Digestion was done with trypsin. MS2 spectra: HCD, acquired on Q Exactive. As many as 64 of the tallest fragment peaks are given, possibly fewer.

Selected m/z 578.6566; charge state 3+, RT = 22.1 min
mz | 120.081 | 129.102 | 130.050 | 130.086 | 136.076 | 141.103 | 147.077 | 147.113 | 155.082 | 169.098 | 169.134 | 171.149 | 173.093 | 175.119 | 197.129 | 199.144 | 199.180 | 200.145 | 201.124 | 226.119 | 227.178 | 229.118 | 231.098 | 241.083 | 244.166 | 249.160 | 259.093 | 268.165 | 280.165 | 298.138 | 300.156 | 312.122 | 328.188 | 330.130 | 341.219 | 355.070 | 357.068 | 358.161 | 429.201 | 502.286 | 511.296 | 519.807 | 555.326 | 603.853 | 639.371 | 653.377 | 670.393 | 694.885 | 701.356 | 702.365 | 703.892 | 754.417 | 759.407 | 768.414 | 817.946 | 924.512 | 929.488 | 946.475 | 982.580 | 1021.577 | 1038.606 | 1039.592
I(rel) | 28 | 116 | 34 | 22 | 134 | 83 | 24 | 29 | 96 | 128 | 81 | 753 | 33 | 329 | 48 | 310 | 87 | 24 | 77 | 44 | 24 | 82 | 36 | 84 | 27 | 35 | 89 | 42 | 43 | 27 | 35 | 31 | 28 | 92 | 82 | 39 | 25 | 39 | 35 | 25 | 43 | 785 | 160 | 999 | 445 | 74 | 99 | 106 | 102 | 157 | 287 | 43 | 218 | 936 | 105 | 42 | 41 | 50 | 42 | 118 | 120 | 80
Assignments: 141.10 internal AP-CO, 155.08 internal PG, 169.10 internal AP, 171.15 a2, 175.12 y1, 199.14 b2, 201.12 internal VE-CO, 226.12 internal APG, 229.12 internal VE, 231.10 internal EE-CO, 241.08 internal EE-H2O, 259.09 internal EE, 268.17 internal PGI, 298.14 internal EAP, 312.12 internal EEA-H2O, 328.19 b3, 330.13 internal EEA, 358.16 internal VEE, 429.20 internal VEEA, 511.30 y9-NH3^2, 519.81 y9^2, 555.33 y10^2, 603.85 y11^2, 639.37 y12^2, 653.38 y5-NH3, 694.89 y13-H2O^2, 703.89 y13^2, 754.42 y6-NH3, 759.41 y14-H2O^2, 768.41 y14^2, 817.95 y15^2, 1021.58 y9-NH3, 1038.61 y9
Top candidate: VVEEAPAPGITPELRR
Confidence: 0.99
Modifications: none
Monoisotopic mass: 1732.9472 Da
Precursor error: +0.5 ppm
Share of listed intensity explained: 81%
Cleavages seen: 8 of 15
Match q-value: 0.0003